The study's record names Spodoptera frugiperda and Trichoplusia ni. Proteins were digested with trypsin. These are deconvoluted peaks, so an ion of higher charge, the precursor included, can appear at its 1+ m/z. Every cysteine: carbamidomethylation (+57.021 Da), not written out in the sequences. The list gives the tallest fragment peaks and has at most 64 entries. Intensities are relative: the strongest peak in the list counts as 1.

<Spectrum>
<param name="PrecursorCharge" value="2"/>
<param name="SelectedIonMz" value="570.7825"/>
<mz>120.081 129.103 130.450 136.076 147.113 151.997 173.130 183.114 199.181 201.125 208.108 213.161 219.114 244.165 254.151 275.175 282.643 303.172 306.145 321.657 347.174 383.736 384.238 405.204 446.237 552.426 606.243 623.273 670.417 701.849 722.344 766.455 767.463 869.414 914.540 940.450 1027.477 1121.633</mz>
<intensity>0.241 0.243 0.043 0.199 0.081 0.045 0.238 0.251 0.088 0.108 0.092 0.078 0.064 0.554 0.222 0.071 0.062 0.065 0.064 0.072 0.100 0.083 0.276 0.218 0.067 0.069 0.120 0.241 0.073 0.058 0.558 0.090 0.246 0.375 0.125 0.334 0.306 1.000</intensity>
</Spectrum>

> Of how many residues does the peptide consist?
Length: 9 residues.

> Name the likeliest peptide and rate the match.
LSAFVW(diox)KEE (90%)

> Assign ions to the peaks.
imm F (120.08) | a2 (173.13) | b2-H2O (183.11) | b2 (201.13) | AF internal (219.11) | a3 (244.17) | b3-H2O (254.15) | SAF internal (306.15) | W(diox)K internal (347.17) | y3 (405.20) | y4-NH3 (606.24) | y4 (623.27) | y5 (722.34) | y6 (869.41) | y7 (940.45) | y8 (1027.48)

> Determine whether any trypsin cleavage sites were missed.
Yes; the enzyme missed 1, after K7.

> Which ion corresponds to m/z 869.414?
It is y6 at m/z 869.414: the last 6 residues (FVWKEE), charge 1+.